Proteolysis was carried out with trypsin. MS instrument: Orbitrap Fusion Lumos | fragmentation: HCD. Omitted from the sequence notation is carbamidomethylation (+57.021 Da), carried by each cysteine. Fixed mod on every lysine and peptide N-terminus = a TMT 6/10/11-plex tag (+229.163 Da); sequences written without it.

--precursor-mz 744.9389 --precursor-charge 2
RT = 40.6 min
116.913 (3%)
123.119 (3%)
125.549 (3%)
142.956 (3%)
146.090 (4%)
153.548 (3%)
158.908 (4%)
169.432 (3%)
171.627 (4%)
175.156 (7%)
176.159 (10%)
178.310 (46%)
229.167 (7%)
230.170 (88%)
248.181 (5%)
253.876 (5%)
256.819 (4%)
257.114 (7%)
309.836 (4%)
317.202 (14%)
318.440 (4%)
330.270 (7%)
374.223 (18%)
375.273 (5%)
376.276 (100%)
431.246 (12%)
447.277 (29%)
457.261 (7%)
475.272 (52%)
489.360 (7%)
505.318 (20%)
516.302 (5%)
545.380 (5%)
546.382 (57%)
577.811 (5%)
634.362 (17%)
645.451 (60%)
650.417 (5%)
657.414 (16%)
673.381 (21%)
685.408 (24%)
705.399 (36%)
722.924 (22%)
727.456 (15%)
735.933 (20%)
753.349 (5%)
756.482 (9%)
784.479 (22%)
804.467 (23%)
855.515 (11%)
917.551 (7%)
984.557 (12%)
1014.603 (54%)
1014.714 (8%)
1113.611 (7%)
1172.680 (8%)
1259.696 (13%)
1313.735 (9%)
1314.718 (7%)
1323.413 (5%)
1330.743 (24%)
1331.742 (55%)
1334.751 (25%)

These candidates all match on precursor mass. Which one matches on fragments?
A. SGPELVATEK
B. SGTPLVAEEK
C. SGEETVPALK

Final answer: B, SGTPLVAEEK. The matched b and y ions number 7 for A, 15 for B and 6 for C.

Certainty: very strong
Peak identities: whole tag 230.170 | b1 317.202 | b2 374.223 | y1 376.276 | a3 447.277 | b3-H2O 457.261 | b3 475.272 | y2 505.318 | y3 634.362 | a5 657.414 | b5 685.408 | y4 705.399 | p-H2O 2+ 735.933 | a6 756.482 | b6 784.479 | y5 804.467 | b7 855.515 | y6 917.551 | b8 984.557 | y7 1014.603 | y9 1172.680